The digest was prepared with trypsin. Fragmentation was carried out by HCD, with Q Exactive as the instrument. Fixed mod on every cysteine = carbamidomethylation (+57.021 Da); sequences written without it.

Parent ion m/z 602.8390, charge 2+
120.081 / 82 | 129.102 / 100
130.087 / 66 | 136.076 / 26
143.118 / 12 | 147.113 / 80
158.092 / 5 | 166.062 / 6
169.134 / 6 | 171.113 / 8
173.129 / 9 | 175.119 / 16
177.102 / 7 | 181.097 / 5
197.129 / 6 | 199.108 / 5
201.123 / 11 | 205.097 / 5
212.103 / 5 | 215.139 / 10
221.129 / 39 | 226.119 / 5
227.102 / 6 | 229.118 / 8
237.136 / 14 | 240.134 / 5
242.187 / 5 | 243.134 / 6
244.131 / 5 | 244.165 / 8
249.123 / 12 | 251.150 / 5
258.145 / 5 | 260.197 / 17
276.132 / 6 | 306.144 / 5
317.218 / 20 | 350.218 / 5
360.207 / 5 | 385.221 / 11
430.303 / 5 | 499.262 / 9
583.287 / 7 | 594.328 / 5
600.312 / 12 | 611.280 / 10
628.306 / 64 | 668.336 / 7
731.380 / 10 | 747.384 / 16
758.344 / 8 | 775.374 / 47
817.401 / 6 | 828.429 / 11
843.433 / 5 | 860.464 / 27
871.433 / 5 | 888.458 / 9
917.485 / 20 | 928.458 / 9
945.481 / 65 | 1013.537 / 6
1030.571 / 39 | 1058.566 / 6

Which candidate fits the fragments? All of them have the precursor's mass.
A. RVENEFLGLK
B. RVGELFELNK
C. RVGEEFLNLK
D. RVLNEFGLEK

A; RVENEFLGLK.

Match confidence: 99%
Annotated peaks:
| m/z | ion |
|---|---|
| 120.081 | immonium F |
| 129.102 | y1-H2O |
| 130.087 | y1-NH3 |
| 143.118 | int(LG-CO) |
| 147.113 | y1 |
| 171.113 | int(LG) |
| 201.123 | int(VE-CO) |
| 229.118 | int(VE) |
| 242.187 | y2-H2O |
| 260.197 | y2 |
| 306.144 | b5-NH3++ |
| 317.218 | y3 |
| 385.221 | b3 |
| 430.303 | y4 |
| 499.262 | b4 |
| 594.328 | prec-NH3++ |
| 600.312 | a5 |
| 611.280 | b5-NH3 |
| 628.306 | b5 |
| 747.384 | a6 |
| 758.344 | b6-NH3 |
| 775.374 | b6 |
| 860.464 | a7 |
| 871.433 | b7-NH3 |
| 888.458 | b7 |
| 917.485 | a8 |
| 928.458 | b8-NH3 |
| 945.481 | b8 |
| 1030.571 | a9 |
| 1058.566 | b9 |